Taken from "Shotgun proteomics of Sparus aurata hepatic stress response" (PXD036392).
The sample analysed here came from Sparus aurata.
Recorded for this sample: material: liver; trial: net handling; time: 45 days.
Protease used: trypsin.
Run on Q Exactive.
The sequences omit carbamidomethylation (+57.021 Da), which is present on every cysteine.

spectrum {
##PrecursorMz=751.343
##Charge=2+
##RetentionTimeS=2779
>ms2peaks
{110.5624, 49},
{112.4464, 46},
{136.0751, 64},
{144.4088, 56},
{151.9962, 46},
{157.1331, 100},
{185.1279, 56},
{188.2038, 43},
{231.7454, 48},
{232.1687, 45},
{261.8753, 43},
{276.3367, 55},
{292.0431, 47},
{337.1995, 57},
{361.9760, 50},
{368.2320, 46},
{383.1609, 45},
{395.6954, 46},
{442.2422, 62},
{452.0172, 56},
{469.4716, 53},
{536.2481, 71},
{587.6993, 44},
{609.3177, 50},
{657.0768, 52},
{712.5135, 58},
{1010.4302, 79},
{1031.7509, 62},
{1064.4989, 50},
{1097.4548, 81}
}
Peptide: ALGYSGGSCLTQCK, 90%
Molecular formula: C61H100N18O22S2 | Theoretical neutral mass: 1500.6701 Da | Bonds covered: 4 of 13 | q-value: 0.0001
Peaks accounted for: y4 at 536.25; y9 at 1010.43; y10 at 1097.45; b2 at 185.13; a2 at 157.13; imm Y at 136.08